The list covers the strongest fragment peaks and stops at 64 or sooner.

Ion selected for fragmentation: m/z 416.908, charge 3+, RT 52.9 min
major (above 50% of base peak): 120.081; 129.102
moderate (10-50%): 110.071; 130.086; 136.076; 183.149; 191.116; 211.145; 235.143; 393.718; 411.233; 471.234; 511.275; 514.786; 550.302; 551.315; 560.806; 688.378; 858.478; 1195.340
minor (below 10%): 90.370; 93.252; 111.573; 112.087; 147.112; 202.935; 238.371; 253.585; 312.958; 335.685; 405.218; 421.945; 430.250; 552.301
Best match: KVYGLHFKEK
Probability correct: 99%
PTMs: none
Elemental formula: C60H93N15O14
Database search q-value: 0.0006
Protein match: Uncharacterized protein (Tc00.1047053506559.314, Q4E598)
Organism: Trypanosoma cruzi
Stretches of unproven order: G4-L5, F7-E9
Fragment matches: 129.102 = y1-H2O | 120.081 = imm(F) | 110.071 = imm(H) | 136.076 = imm(Y) | 551.315 = y4 | 511.275 = y8^2 | 130.086 = y1-NH3 | 411.233 = precursor-NH3^3 | 560.806 = y9^2 | 211.145 = b2-NH3 | 858.478 = y7 | 688.378 = y5 | 471.234 = internal YGLH | 552.301 = y9-NH3^2 | 335.685 = y5-H2O^2 | 147.112 = y1

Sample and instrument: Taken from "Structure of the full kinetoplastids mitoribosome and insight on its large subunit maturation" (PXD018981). The study's record names Leishmania tarentolae and Trypanosoma cruzi cruzi. The sample was digested using trypsin. Instrument of acquisition: Q Exactive.